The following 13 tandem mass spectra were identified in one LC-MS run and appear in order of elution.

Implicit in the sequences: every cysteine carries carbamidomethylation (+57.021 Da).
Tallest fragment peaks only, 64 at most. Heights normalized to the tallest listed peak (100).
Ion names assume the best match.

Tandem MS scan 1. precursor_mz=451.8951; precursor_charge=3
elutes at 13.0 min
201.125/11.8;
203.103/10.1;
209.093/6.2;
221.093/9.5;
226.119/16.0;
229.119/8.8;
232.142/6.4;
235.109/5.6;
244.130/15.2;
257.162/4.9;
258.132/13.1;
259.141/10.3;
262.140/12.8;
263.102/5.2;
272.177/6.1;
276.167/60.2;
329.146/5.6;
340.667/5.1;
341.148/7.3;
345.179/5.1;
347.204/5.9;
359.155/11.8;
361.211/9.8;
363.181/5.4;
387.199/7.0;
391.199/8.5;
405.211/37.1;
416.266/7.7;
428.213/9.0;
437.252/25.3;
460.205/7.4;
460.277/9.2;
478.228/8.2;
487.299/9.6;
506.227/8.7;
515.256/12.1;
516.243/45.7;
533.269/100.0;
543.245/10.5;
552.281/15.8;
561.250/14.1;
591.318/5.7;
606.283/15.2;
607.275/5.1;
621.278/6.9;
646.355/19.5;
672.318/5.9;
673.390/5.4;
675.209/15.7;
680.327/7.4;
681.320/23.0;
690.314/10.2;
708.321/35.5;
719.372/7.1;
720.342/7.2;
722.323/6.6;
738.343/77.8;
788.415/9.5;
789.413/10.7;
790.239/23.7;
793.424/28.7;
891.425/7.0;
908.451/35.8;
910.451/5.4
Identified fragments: 276.167 y2; 405.211 y3; 533.269 y4; 646.355 y5; 793.424 y6; 908.451 y7; 203.103 b2; 561.250 b5; 708.321 b6; 259.141 y2-NH3; 387.199 y3-H2O; 515.256 y4-H2O; 516.243 y4-NH3; 258.132 y4-H2O 2+; 891.425 y7-NH3; 428.213 b4-H2O; 543.245 b5-H2O; 690.314 b6-H2O; 680.327 a6; 235.109 int. DF-CO; 244.130 int. DK; 263.102 int. DF; 345.179 int. TDK; 359.155 int. DKD; 391.199 int. KDF; 460.205 int. TDKD; 506.227 int. DKDF
Leading candidate: TTDKDFIQETR
Confidence in the match: 0.99
Molecular formula: C57H92N16O22 | Share of listed intensity explained: 56% | Order taken from the database: D3-K4, T10-R11
Another precursor seems to contribute: IDNVVVDK, charge 2, m/z 451.26; its peaks: 229.119 b2; 262.140 y2; 361.211 y3; 460.277 y4; 673.390 y6; 788.415 y7

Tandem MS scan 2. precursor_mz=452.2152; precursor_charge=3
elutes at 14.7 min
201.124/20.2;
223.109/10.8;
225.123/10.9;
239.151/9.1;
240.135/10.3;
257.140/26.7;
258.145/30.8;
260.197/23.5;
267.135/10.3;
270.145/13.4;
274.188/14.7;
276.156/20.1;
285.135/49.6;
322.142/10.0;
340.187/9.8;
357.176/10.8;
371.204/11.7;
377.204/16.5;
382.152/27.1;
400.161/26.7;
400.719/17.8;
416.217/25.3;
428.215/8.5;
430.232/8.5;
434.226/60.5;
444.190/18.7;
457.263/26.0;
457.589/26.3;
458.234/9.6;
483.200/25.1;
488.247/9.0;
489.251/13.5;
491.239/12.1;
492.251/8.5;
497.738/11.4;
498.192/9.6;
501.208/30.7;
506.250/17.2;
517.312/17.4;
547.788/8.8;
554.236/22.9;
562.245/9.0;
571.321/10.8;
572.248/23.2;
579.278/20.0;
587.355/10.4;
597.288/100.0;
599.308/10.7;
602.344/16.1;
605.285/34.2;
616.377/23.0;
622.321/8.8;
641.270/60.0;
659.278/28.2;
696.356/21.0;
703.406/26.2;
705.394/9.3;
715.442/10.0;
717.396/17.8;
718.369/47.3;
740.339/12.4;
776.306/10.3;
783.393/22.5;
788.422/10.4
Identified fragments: 276.156 y2; 377.204 y3; 434.226 y4; 597.288 y5; 696.356 y6; 783.393 y7; 285.135 b2; 400.161 b3; 501.208 b4; 572.248 b5; 659.278 b6; 258.145 y2-H2O; 416.217 y4-H2O; 579.278 y5-H2O; 382.152 b3-H2O; 483.200 b4-H2O; 554.236 b5-H2O; 641.270 b6-H2O; 740.339 b7-H2O; 257.140 a2; 322.142 int. YGT
Leading candidate: HFDTASVYGTEK
Confidence in the match: 0.99
Molecular formula: C60H87N15O21 | Share of listed intensity explained: 51% | Order taken from the database: H1-F2, E11-K12

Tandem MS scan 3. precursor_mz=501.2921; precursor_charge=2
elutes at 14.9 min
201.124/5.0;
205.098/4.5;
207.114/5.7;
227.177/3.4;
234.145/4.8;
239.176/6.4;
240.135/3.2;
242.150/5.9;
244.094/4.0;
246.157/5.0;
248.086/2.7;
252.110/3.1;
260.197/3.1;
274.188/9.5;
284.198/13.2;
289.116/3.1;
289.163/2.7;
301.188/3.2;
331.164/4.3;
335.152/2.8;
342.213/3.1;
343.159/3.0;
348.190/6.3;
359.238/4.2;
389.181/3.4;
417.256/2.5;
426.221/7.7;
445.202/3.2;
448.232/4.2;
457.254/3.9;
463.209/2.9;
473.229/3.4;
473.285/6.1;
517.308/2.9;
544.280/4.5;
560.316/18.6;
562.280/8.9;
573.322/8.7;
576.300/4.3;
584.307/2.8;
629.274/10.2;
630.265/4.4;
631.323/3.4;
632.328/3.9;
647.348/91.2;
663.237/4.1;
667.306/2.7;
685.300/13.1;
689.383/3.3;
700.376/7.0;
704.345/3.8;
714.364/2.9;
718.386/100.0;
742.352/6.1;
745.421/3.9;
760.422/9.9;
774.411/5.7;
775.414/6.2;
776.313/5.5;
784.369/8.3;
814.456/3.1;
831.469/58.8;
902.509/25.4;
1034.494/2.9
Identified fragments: 246.157 y2; 359.238 y3; 473.285 y4; 560.316 y5; 647.348 y6; 718.386 y7; 831.469 y8; 902.509 y9; 284.198 b3; 342.213 y3-NH3; 700.376 y7-H2O; 289.116 int. SSN
Leading candidate: VALASSNLAR
Confidence in the match: 0.99
Molecular formula: C42H76N14O14 | Share of listed intensity explained: 57% | Order taken from the database: A9-R10

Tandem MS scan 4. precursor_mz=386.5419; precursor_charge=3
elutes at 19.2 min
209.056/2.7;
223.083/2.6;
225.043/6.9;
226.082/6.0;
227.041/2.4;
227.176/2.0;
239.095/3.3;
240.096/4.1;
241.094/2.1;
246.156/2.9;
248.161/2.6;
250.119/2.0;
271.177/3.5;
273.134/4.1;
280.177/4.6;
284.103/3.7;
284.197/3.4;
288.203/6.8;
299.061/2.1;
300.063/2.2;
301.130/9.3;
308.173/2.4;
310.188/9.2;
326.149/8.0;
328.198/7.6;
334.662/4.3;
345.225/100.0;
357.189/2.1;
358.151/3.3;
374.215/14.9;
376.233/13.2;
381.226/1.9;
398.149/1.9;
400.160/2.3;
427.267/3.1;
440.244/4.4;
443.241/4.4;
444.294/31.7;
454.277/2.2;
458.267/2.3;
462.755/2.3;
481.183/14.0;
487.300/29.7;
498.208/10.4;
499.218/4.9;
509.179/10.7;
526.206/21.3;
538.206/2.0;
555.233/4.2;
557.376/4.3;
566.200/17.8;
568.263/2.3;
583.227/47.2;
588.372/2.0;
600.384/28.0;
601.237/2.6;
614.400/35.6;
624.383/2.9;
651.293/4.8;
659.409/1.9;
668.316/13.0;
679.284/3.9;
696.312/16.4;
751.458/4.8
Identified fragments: 288.203 y2; 345.225 y3; 444.294 y4; 557.376 y5; 614.400 y6; 751.458 y7; 376.233 y7 2+; 601.237 b5; 271.177 y2-NH3; 328.198 y3-NH3; 427.267 y4-NH3; 226.082 b2-H2O; 526.206 b4-H2O; 583.227 b5-H2O; 696.312 b6-H2O; 273.134 int. YH-CO; 301.130 int. YH; 308.173 int. HGL; 358.151 int. YHG
Leading candidate: ENYHGLVGIR
Confidence in the match: 0.99
Molecular formula: C51H80N16O15 | Share of listed intensity explained: 55% | Order taken from the database: E1-Y3, I9-R10

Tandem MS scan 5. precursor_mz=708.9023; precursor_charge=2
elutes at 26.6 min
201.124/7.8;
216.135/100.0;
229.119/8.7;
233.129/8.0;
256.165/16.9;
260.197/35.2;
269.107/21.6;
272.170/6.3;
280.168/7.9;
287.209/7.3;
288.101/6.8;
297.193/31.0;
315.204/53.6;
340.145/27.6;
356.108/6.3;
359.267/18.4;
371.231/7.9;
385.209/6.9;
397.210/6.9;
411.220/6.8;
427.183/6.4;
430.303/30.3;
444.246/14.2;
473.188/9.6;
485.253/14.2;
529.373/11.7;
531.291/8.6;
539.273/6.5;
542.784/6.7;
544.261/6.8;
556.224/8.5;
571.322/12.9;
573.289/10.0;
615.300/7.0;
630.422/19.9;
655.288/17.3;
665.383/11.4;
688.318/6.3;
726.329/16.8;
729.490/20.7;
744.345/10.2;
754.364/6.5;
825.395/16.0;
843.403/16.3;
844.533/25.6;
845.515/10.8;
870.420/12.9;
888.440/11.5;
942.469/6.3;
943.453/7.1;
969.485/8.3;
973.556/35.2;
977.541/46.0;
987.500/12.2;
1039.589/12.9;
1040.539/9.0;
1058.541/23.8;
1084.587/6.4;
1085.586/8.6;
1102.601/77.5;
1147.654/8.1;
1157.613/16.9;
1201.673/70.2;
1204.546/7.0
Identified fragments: 260.197 y2; 359.267 y3; 430.303 y4; 529.373 y5; 630.422 y6; 729.490 y7; 973.556 y9; 1102.601 y10; 1201.673 y11; 665.383 y12 2+; 216.135 b2; 315.204 b3; 444.246 b4; 573.289 b5; 688.318 b6; 888.440 b8; 987.500 b9; 1058.541 b10; 1157.613 b11; 1084.587 y10-H2O; 1085.586 y10-NH3; 297.193 b3-H2O; 870.420 b8-H2O; 969.485 b9-H2O; 485.253 b9-H2O 2+; 1040.539 b10-H2O; 287.209 a3; 201.124 int. VT; 229.119 int. VE; 371.231 int. VTVA; 473.188 int. VEED
Leading candidate: SKVEEDVTVAVLK
Confidence in the match: 0.99
Molecular formula: C62H109N15O22 | Share of listed intensity explained: 64% | Order taken from the database: L12-K13

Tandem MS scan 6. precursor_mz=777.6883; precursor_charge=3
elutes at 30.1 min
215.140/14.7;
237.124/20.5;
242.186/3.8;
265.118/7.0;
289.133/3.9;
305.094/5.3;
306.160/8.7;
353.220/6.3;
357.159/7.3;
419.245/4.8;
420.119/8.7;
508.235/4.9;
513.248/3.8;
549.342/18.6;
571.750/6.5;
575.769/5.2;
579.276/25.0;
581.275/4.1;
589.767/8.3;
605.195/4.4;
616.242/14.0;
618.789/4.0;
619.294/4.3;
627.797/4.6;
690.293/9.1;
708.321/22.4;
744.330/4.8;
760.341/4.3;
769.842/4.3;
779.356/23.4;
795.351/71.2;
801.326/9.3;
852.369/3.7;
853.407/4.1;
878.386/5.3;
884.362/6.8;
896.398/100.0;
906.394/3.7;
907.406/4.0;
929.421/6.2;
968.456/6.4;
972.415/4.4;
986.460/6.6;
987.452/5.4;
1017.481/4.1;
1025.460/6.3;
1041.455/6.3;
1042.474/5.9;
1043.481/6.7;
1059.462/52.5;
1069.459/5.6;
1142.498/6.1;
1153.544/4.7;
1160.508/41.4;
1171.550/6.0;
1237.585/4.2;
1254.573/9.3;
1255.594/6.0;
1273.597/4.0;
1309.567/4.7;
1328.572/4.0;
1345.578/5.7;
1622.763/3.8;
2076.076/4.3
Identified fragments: 306.160 y2; 419.245 y3; 579.276 y4; 708.321 y5; 795.351 y6; 896.398 y7; 1059.462 y8; 1160.508 y9; 1345.578 y11; 986.460 b9; 1043.481 b10; 1171.550 b11; 289.133 y2-NH3; 878.386 y7-H2O; 1041.455 y8-H2O; 1142.498 y9-H2O; 571.750 y9-H2O 2+; 1328.572 y11-NH3; 353.220 b3-H2O; 549.342 b5-H2O; 968.456 b9-H2O; 1254.573 b12-H2O; 627.797 b12-H2O 2+; 760.341 b14-NH3 2+; 215.140 a2; 237.124 int. TY-CO; 242.186 int. LK; 265.118 int. TY; 305.094 int. CGS; 357.159 int. PVC; 420.119 int. CGSD; 616.242 int. PVCGSD
Leading candidate: ELKPVCGSDGQTYTSECIMR
Confidence in the match: 0.99
Molecular formula: C95H155N27O35S3 | Share of listed intensity explained: 74% | Order taken from the database: E1-D9, M19-R20

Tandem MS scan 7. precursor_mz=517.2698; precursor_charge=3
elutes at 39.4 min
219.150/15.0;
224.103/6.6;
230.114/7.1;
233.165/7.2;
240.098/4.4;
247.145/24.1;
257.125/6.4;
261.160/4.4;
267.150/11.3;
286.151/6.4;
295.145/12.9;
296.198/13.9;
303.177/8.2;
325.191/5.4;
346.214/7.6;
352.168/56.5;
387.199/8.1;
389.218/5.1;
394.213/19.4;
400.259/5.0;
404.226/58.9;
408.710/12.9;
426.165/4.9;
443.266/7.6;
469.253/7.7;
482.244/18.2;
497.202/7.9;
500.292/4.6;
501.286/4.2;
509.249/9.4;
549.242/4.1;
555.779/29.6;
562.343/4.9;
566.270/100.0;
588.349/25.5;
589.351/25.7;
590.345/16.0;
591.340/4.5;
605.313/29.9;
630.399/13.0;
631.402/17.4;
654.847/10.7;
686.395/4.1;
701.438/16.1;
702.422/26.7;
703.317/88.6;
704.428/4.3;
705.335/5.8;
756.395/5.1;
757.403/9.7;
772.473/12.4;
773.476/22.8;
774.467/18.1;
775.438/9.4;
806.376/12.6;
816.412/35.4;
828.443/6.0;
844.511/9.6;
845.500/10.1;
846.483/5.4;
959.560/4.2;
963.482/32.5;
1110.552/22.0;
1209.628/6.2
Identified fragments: 509.249 y4; 566.270 y5; 352.168 y6 2+; 816.412 y7; 408.710 y7 2+; 963.482 y8; 482.244 y8 2+; 1110.552 y9; 555.779 y9 2+; 1209.628 y10; 605.313 y10 2+; 654.847 y11 2+; 469.253 y12 3+; 549.242 y5-NH3; 224.103 b3-H2O; 219.150 int. VF-CO; 233.165 int. FI-CO; 247.145 int. VF; 261.160 int. FI; 267.150 int. FF-CO; 295.145 int. FF; 296.198 int. PVV; 346.214 int. VVF; 394.213 int. VFF; 443.266 int. PVVF
Leading candidate: GSPVVFFIHGGNYR
Confidence in the match: 0.99
Molecular formula: C73H104N20O18 | Share of listed intensity explained: 50% | Order taken from the database: G1-S2, G11-R14

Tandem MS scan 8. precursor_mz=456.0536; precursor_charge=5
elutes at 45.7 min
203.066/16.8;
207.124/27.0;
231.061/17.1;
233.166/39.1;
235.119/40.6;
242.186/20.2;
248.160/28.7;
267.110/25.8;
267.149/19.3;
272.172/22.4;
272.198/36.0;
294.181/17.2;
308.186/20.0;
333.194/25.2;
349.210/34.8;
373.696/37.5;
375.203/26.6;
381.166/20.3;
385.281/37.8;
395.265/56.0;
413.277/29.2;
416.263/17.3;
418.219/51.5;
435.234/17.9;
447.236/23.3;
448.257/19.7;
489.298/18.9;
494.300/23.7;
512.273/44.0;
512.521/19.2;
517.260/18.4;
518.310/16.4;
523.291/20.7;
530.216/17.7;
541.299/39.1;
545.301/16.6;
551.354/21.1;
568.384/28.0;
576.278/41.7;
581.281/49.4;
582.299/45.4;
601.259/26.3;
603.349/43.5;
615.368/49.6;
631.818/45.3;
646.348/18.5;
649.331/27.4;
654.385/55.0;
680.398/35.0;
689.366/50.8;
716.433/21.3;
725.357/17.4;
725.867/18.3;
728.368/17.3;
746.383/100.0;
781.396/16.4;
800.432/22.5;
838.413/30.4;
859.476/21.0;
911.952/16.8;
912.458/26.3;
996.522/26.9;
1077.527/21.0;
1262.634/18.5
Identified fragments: 248.160 y2; 349.210 y3; 512.273 y4; 649.331 y5; 746.383 y6; 373.696 y6 2+; 859.476 y7; 996.522 y8; 1262.634 y10; 631.818 y10 2+; 781.396 y12 2+; 838.413 y13 2+; 911.952 y14 2+; 728.368 y6-H2O; 375.203 int. LFN; 912.458 y14 2+ 13C
Leading candidate: VLKLFNLWHEHLPHYTTK
Confidence in the match: 0.99
Molecular formula: C110H162N28O25 | Share of listed intensity explained: 28% | Order taken from the database: V1-L4, L7-W8, H9-E10, T17-K18
Another precursor seems to contribute: HNFMAWYGWR, charge 3, m/z 456.54; its peaks: 418.219 y3; 530.216 b4; 581.281 y4; 601.259 b5

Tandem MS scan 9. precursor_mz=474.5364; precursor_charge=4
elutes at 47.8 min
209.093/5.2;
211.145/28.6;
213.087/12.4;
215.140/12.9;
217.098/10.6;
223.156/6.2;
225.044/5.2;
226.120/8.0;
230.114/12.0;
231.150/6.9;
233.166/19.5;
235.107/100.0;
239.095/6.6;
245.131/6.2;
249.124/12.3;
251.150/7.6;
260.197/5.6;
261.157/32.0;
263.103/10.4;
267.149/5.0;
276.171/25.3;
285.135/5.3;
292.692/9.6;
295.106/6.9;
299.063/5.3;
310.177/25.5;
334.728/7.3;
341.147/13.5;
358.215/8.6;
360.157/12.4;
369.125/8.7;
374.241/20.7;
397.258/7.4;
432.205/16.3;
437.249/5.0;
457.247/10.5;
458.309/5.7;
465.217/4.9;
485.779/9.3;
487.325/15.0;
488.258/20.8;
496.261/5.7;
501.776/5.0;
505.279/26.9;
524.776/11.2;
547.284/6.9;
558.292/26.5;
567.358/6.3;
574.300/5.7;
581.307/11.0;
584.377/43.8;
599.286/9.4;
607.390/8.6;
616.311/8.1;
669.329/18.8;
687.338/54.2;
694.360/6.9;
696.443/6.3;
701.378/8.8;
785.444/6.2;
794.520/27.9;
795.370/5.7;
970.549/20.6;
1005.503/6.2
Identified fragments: 261.157 y2; 374.241 y3; 487.325 y4; 584.377 y5; 292.692 y5 2+; 794.520 y7; 276.171 b2; 616.311 b5; 599.286 b5-NH3; 341.147 int. PDQ; 358.215 int. PLF; 360.157 int. FPD; 696.443 int. PLFKPI
Leading candidate: KFPDQPLFKPIPLLNK
Confidence in the match: 0.99
Molecular formula: C93H147N21O21 | Share of listed intensity explained: 26% | Order taken from the database: K1-F2, P3-Q5, P6-K9, P10-I11, N15-K16

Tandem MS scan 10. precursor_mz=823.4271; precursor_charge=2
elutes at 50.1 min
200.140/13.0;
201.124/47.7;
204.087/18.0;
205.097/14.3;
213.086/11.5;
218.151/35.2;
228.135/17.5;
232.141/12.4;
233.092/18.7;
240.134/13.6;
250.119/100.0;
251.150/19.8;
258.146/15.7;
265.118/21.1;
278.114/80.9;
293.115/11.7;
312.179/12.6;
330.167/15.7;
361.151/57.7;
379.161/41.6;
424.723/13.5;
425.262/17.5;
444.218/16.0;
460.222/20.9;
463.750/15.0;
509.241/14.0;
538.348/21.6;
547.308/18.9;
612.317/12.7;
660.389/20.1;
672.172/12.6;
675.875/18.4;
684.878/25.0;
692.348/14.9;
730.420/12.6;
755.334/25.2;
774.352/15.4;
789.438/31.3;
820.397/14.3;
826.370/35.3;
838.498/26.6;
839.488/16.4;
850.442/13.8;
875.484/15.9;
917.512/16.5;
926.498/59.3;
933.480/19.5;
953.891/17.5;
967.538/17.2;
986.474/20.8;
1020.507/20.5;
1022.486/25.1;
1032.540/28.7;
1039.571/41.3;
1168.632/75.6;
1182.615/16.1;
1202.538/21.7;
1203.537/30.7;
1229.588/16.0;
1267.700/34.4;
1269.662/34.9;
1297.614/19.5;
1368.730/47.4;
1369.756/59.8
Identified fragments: 218.151 y2; 547.308 y5; 660.389 y6; 789.438 y7; 926.498 y8; 463.750 y8 2+; 1039.571 y9; 1168.632 y10; 1267.700 y11; 1368.730 y12; 684.878 y12 2+; 278.114 b2; 379.161 b3; 986.474 b8; 200.140 y2-H2O; 201.124 y2-NH3; 675.875 y12-H2O 2+; 361.151 b3-H2O; 460.222 b4-H2O; 1297.614 b11-H2O; 250.119 a2; 251.150 int. LH; 265.118 int. YT; 330.167 int. TVE
Leading candidate: NYTVELHELESLAK
Confidence in the match: 0.99
Molecular formula: C73H116N18O25 | Share of listed intensity explained: 53% | Order taken from the database: N1-Y2, E10-L12, A13-K14

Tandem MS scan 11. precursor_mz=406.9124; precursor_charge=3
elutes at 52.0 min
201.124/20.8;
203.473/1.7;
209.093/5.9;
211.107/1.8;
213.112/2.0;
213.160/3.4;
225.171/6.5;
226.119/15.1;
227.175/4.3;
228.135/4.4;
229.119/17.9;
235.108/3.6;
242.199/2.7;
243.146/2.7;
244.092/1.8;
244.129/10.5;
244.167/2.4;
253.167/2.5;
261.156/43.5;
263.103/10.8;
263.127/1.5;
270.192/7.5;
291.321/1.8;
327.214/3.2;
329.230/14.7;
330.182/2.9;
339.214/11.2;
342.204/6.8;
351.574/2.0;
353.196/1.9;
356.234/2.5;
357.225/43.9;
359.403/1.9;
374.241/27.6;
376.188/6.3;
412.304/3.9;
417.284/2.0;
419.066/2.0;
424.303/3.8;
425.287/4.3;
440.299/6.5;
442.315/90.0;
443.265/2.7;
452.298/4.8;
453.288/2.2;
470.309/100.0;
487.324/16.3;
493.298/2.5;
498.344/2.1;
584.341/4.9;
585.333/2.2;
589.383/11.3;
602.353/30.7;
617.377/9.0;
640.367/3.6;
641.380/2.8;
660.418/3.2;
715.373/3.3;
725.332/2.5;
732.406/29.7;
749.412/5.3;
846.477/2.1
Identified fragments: 261.156 y2; 374.241 y3; 487.324 y4; 244.167 y4 2+; 602.353 y5; 270.192 b2; 357.225 b3; 470.309 b4; 617.377 b5; 732.406 b6; 243.146 y2-H2O; 244.129 y2-NH3; 584.341 y5-H2O; 253.167 b2-NH3; 339.214 b3-H2O; 452.298 b4-H2O; 715.373 b6-NH3; 242.199 a2; 329.230 a3; 442.315 a4; 589.383 a5; 201.124 int. LS; 227.175 int. LL; 228.135 int. LN; 229.119 int. DL; 235.108 int. FD-CO; 263.103 int. FD; 342.204 int. DLL; 376.188 int. LFD
Leading candidate: RLSLFDLLNK
Confidence in the match: 0.99
Molecular formula: C56H95N15O15 | Share of listed intensity explained: 83% | Order taken from the database: R1-L2, N9-K10

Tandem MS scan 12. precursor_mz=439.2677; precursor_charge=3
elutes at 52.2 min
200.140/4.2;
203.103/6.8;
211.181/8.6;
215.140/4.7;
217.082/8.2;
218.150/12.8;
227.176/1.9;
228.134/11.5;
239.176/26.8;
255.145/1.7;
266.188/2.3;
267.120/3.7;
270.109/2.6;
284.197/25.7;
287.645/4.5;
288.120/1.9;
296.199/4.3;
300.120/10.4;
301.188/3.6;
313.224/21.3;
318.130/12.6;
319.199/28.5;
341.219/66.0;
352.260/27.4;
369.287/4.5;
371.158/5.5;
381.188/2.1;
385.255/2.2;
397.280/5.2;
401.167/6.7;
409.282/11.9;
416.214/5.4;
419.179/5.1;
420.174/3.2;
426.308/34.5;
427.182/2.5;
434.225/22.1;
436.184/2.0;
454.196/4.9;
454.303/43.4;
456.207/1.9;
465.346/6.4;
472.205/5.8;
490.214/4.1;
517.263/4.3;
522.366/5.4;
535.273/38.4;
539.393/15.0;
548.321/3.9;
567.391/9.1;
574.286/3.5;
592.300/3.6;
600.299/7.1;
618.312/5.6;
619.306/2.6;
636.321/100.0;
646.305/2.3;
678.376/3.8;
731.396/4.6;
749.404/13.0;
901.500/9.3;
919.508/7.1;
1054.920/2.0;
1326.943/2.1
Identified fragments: 218.150 y2; 319.199 y3; 434.225 y4; 535.273 y5; 636.321 y6; 749.404 y7; 919.508 y9; 284.197 b3; 397.280 b4; 454.303 b5; 567.391 b6; 200.140 y2-H2O; 301.188 y3-H2O; 416.214 y4-H2O; 517.263 y5-H2O; 618.312 y6-H2O; 731.396 y7-H2O; 901.500 y9-H2O; 266.188 b3-H2O; 369.287 a4; 426.308 a5; 539.393 a6; 203.103 int. TT; 215.140 int. IT; 217.082 int. TD; 227.176 int. II; 270.109 int. DTA-H2O; 288.120 int. DTA; 300.120 int. TTD-H2O; 318.130 int. TTD; 341.219 int. GIIG; 419.179 int. TTDT
Leading candidate: IGIIGLITTDTAK
Confidence in the match: 0.99
Molecular formula: C59H106N14O19 | Share of listed intensity explained: 72% | Order taken from the database: I1-I3, A12-K13

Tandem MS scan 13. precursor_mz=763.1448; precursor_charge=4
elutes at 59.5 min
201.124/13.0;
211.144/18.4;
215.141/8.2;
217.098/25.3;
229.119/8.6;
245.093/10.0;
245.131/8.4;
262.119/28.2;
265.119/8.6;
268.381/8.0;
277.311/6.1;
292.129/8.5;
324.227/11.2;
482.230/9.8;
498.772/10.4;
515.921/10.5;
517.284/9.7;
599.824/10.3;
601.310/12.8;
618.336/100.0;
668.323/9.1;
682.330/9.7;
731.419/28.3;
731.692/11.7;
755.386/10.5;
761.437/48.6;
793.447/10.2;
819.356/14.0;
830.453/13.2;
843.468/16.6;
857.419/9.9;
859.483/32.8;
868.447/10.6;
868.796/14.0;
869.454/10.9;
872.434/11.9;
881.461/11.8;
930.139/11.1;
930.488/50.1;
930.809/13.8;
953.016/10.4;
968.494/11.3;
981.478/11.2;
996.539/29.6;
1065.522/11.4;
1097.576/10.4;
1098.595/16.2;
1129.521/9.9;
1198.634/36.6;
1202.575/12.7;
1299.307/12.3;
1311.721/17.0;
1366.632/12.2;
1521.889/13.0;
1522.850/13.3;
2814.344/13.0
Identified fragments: 618.336 y5; 731.419 y6; 859.483 y7; 996.539 y8; 498.772 y8 2+; 1097.576 y9; 1198.634 y10; 599.824 y10 2+; 1311.721 y11; 761.437 y13 2+; 953.016 y16 2+; 930.139 y23 3+; 262.119 b2; 1202.575 b10; 601.310 y5-NH3; 245.093 b2-NH3; 211.144 int. PL; 215.141 int. LT; 292.129 int. AGY; 324.227 int. PLL
Leading candidate: FNWNDRLQAGYYPLLTTHQIPFAQR
Confidence in the match: 0.90
Molecular formula: C142H205N39O37 | Share of listed intensity explained: 50% | Order taken from the database: F1-N2, W3-A9, P13-L14, P21-R25

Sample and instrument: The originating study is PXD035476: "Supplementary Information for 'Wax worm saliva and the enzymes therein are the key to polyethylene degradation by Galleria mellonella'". The sample was taken from Galleria mellonella. Saliva diluted in Tris-Cl/NaCl/DTT/glycerol buffer; tryptic peptides separated on Easy-nLC 1000 with PepMap C18 (15 cm), 60 min gradient; Q Exactive HF, data-dependent top-15 HCD, positive mode; Sequest/Proteome Discoverer search. Peptides were produced with trypsin as the protease. The spectra were recorded on Q Exactive HF.